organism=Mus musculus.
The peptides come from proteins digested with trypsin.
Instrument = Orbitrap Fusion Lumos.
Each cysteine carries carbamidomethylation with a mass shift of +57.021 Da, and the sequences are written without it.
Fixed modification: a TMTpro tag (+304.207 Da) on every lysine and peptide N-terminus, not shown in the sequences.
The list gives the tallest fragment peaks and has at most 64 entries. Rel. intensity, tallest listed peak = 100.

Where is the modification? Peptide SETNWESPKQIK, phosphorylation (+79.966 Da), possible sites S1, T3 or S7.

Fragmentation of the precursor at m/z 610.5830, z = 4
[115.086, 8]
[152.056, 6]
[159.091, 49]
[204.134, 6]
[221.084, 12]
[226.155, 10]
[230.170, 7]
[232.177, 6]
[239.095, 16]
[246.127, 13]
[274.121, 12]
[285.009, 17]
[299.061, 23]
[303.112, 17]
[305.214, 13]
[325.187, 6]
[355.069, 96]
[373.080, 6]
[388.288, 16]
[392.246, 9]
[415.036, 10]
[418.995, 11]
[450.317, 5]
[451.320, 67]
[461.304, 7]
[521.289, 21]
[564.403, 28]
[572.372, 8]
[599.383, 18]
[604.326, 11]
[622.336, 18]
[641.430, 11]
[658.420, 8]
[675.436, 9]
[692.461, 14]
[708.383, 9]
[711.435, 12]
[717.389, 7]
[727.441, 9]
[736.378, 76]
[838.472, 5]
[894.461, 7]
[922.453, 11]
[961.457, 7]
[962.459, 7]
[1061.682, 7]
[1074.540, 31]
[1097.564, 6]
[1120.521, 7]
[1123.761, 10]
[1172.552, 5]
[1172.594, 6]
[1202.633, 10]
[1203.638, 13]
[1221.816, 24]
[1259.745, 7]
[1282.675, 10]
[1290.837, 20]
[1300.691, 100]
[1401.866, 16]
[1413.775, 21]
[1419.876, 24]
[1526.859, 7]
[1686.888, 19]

On the basis of b3+ at 622.336, b4+ at 736.378 and b5+ at 922.453, the site that fits is S7, not T3. Evidence: b2+ at 521.289, b3+ at 622.336 and b4+ at 736.378. Fits S7. Does not fit S1. The modification is placed on S7, which gives SETNWES(+79.97)PKQIK.

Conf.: 0.99
Marked peaks:
451.320  y1+
564.403  y2+
692.461  y3+
1221.816  y5+
392.246  b1+
521.289  b2+
622.336  b3+
736.378  b4+
922.453  b5+
675.436  y3-NH3+
1290.837  y6-H3PO4+
1419.876  y7-H3PO4+
604.326  b3-H2O+
1120.521  b7-H3PO4+
708.383  a4+
894.461  a5+
658.420  internal PKQ
159.091  W immonium
305.214  cleaved tag